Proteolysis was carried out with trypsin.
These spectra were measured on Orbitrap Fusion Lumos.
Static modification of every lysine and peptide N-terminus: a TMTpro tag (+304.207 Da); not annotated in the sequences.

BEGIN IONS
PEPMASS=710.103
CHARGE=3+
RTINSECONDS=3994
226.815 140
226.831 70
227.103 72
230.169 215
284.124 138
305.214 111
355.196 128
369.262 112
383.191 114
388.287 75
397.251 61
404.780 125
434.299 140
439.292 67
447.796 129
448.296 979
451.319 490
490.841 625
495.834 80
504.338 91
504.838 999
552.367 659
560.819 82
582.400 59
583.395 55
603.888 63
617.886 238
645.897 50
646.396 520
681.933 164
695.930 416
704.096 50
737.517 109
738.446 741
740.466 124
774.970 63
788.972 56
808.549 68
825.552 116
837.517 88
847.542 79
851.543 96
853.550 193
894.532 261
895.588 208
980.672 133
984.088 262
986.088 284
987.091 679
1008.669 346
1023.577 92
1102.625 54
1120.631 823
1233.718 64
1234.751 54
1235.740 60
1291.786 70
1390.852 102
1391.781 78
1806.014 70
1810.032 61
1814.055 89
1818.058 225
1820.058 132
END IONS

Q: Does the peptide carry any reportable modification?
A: Negative.

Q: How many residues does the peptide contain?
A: It contains 11 residues.

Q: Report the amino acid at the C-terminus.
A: Lysine, K.

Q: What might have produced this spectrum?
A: KASIPEGVWTK (confidence 0.99)

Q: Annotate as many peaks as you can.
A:
  451.319 y1+
  552.367 y2+
  738.446 y3+
  837.517 y4+
  894.532 y5+
  1023.577 y6+
  1120.631 y7+
  560.819 y7++
  1233.718 y8+
  1391.781 y10+
  737.517 b1+
  369.262 b1++
  808.549 b2+
  404.780 b2++
  895.588 b3+
  448.296 b3++
  1008.669 b4+
  504.838 b4++
  617.886 b6++
  1291.786 b7+
  646.396 b7++
  1390.852 b8+
  695.930 b8++
  788.972 b9++
  1102.625 y7-H2O+
  439.292 b3-H2O++
  495.834 b4-H2O++
  980.672 a4+
  704.096 precursor-H2O+++
  227.103 int PE
  284.124 int PEG
  383.191 int PEGV
  305.214 intact tag

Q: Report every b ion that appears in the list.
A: b1, b2, b3, b4, b6, b7, b8 and b9.

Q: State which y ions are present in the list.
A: y1, y2, y3, y4, y5, y6, y7, y8 and y10.